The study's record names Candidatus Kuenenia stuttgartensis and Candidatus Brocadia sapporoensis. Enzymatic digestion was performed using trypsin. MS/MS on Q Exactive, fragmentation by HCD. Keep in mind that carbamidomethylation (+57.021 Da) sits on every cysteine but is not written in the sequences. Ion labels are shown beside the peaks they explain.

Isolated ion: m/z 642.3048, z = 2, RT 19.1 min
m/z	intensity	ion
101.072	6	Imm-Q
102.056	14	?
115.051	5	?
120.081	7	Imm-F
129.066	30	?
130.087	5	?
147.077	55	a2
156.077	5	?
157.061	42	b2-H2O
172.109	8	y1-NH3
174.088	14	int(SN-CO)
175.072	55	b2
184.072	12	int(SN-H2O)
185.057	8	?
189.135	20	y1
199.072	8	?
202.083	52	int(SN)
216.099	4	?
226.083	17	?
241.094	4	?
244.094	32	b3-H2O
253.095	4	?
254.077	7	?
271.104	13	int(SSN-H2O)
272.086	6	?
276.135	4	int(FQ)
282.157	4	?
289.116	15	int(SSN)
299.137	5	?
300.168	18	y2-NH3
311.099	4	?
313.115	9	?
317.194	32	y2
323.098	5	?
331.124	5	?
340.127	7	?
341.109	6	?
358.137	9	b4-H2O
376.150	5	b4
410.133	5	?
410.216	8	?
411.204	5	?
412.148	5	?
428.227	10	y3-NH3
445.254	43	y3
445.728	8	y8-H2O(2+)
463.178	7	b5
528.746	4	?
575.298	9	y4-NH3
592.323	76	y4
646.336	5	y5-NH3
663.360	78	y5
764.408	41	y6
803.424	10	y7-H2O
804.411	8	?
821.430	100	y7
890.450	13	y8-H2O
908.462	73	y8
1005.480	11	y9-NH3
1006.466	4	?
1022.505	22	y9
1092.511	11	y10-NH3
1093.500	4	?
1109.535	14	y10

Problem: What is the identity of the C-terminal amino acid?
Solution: Arginine, written R.

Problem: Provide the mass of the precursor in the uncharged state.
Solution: M = (m/z − 1.00728) × 2 = 1282.595 Da.

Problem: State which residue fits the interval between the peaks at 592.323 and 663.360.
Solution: Gap 71.037: alanine (A), residue mass 71.037.

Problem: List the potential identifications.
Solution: SSSNSGTAFQQR[Methyl]
Posterior probability: 0.90